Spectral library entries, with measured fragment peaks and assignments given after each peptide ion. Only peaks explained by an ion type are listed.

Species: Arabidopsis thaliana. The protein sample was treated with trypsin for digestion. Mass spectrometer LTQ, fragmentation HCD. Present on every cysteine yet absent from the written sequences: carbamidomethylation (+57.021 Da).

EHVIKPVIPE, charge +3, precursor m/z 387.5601
110.07/18.6 [H immonium]
148.06/21.6 [y1+]
227.10/51.5 [y2-H2O+]
245.11/100.0 [y2+]
249.10/59.1 [b2-H2O+]
267.11/64.2 [b2+]
348.17/32.7 [b3-H2O+]
366.18/49.3 [b3+]
402.25/18.6 [b7++]
Probability correct: 0.99